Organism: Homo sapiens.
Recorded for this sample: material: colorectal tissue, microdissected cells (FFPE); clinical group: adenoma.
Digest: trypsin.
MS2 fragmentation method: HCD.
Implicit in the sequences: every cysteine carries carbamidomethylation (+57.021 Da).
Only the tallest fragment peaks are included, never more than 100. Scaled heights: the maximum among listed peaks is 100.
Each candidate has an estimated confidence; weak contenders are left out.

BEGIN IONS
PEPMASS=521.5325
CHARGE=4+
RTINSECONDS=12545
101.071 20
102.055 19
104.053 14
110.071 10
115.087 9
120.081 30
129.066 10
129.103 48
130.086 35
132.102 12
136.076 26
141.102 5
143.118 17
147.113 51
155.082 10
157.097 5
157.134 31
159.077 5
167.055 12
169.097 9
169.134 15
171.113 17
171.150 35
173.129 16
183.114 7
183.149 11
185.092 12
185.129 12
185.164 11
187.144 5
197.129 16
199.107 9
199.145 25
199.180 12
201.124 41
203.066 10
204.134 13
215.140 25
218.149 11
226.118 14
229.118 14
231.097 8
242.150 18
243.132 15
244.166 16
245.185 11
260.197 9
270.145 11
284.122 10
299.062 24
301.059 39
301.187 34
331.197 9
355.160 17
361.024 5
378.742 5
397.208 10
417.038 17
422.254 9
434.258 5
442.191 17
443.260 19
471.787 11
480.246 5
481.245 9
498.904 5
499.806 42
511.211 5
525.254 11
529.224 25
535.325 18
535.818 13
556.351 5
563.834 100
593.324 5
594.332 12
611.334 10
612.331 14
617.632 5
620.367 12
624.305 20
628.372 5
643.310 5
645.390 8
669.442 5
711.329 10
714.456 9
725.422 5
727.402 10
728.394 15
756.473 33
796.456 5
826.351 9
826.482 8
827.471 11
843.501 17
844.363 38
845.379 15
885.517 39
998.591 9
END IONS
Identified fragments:
imm. Q 101.071
imm. E 102.055
y1-H2O 129.103
y1-NH3 130.086
y1 147.113
a2 157.097
b2 185.092
y2 204.134
int(LGA) 242.150
y3 301.187
int(PQE) 355.160
y7 2+ 378.742
y8-H2O 2+ 434.258
b4 442.191
y8 2+ 443.260
y9 2+ 499.806
b5-H2O 511.211
b5 529.224
y10 2+ 535.325
y5 556.351
y11 2+ 563.834
y12 2+ 620.367
b6-H2O 624.305
y6 669.442
b7-H2O 711.329
y7 756.473
b8-H2O 826.351
b8 844.363
y8 885.517
y9 998.591
Putative peptide: SPQESLSDLGAIESLRVPGK (99%)
Modified residues: none; Formula: C89H151N25O32; Calculated mass: 2082.0957 Da; Backbone bonds with an ion: 14 of 19; Protein match: Syndetin (VPS50, Q96JG6); Species: Homo sapiens; Measured neutral mass: 2082.101 Da